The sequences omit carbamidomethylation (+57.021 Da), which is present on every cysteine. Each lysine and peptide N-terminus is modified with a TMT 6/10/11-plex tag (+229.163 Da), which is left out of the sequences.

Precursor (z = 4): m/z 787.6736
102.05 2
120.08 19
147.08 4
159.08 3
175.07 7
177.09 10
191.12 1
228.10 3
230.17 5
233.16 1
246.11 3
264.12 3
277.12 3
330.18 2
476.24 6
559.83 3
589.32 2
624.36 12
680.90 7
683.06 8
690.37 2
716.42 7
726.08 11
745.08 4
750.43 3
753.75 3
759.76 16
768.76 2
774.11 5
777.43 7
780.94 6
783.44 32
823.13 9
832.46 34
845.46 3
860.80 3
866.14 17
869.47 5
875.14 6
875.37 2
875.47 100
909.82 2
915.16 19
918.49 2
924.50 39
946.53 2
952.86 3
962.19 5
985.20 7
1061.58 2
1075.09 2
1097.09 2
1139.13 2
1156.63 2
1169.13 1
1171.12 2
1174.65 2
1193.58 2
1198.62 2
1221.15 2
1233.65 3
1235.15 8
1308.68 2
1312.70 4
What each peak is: 177.09 is y2 +SA; 264.12 is y3 +S; 476.24 is b2 +MD; 589.32 is b3 +L; 690.37 is b4 +T; 559.83 is b6++ +AK; 624.36 is b7++ +E; 680.90 is b8++ +L; 716.42 is b9++ +A; 780.94 is b10++ +E; 845.46 is b11++ +E; 683.06 is b12+++ +K; 726.08 is b13+++ +E; 1139.13 is b14++ +T; 759.76 is b14+++; 1174.65 is b15++ +A; 783.44 is b15+++; 832.46 is b16+++ +F; 1312.70 is b17++ +E; 875.47 is b17+++; 924.50 is b18+++ +F; 962.19 is b19+++ +L; 159.08 is y2-H2O; 246.11 is y3-H2O; 1221.15 is y18-NH3++; 147.08 is internal SS-CO; 175.07 is internal SS; 277.12 is internal FE; 102.05 is immonium E; 120.08 is immonium F; 230.17 is cleaved tag
Match: MDLTAKELAEEKETAFEFLSSA - 0.99
PTMs: only the fixed ones
Molecular formula: C132[13C]12H230N27[15N]3O45S
Error: -0.4 ppm
Intensity explained: 73%
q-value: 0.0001
Source protein: Malate dehydrogenase, cytoplasmic (MDH1, Q7YRU4)
Protein positions: 313-334
Species: Felis catus

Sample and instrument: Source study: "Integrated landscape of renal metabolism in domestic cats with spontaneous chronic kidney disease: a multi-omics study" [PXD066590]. Sampled organism(s): Felis catus. Recorded for this sample: material: kidney medulla. Protease: trypsin. Instrument: Orbitrap Fusion Lumos.